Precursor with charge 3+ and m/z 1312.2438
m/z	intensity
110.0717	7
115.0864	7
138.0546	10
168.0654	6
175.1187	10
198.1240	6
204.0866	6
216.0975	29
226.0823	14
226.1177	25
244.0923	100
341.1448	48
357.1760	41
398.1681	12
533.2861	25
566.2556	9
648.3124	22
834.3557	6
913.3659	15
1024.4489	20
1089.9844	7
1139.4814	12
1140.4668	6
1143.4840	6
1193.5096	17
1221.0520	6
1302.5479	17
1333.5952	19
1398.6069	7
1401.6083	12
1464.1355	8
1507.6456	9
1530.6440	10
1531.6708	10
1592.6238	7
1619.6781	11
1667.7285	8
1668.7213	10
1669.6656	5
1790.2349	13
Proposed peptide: NEIPQDGPASMEPEGVIESTWHEVYDNFDDMNLR (0.90)
Theoretical neutral mass: 3933.7098 Da | Mass error: -0.1 ppm | Share of listed intensity explained: 74% | Bonds covered: 12 of 33 | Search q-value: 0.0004
Assignments: 110.0717 -> imm. H, 175.1187 -> y1, 198.1240 -> int PQ-CO, 216.0975 -> a2, 226.0823 -> b2-H2O, 226.1177 -> int PQ, 244.0923 -> b2, 341.1448 -> int PQD, 357.1760 -> b3, 398.1681 -> int PQDG, 533.2861 -> y4, 566.2556 -> int PQDGPA, 648.3124 -> y5, 834.3557 -> y13^2, 1024.4489 -> y8, 1139.4814 -> y9, 1302.5479 -> y10, 1333.5952 -> y22^2, 1401.6083 -> y11, 1530.6440 -> y12, 1668.7213 -> y29-NH3^2

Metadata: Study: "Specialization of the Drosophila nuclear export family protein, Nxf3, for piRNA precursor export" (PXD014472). Sample source (organism): Drosophila melanogaster. Ovaries from about 100 w1118 flies lysed in RIPA buffer, Nxf3 immunoprecipitated with an antibody on protein A/G magnetic beads, trypsin-digested on beads, analysed on a Q Exactive HF and searched with SequestHT in Proteome Discoverer 2.2. Digest: trypsin. For these measurements the instrument was Q Exactive HF and fragmentation was done by HCD.